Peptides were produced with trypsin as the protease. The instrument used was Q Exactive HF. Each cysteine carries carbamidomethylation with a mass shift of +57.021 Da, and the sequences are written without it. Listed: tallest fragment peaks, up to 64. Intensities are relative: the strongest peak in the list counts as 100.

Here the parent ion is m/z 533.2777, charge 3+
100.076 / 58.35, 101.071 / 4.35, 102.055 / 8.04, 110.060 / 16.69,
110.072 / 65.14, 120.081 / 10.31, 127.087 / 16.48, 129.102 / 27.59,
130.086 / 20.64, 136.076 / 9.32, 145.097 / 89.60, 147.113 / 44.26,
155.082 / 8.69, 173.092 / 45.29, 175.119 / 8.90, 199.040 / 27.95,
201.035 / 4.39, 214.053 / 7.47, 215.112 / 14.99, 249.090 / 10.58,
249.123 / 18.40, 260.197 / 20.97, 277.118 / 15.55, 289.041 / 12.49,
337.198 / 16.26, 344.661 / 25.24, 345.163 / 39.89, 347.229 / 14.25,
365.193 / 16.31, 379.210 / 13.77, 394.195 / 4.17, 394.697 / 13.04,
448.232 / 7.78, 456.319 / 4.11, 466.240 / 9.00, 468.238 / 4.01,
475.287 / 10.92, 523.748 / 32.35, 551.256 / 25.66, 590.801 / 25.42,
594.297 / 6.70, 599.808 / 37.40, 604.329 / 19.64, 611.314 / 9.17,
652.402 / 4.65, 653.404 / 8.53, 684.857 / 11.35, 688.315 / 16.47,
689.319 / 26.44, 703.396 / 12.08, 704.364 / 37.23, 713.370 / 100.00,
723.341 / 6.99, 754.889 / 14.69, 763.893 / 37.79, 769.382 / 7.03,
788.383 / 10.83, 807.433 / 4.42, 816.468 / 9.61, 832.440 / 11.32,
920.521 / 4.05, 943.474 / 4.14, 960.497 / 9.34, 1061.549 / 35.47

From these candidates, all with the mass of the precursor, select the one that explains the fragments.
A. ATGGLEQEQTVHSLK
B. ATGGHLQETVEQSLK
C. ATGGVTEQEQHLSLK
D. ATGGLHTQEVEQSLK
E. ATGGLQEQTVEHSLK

The answer is D.

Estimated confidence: 99%
What each peak is:
| m/z | ion |
|---|---|
| 101.071 | imm(Q) |
| 102.055 | imm(E) |
| 110.072 | imm(H) |
| 129.102 | y1-H2O |
| 130.086 | y1-NH3 |
| 145.097 | a2 |
| 147.113 | y1 |
| 155.082 | b2-H2O |
| 173.092 | b2 |
| 260.197 | y2 |
| 347.229 | y3 |
| 365.193 | internal-GGLH |
| 475.287 | y4 |
| 590.801 | y10-H2O^2+ |
| 599.808 | y10^2+ |
| 604.329 | y5 |
| 684.857 | y12^2+ |
| 703.396 | y6 |
| 704.364 | y13-H2O^2+ |
| 713.370 | y13^2+ |
| 754.889 | y14-H2O^2+ |
| 763.893 | y14^2+ |
| 832.440 | y7 |
| 943.474 | y8-NH3 |
| 960.497 | y8 |
| 1061.549 | y9 |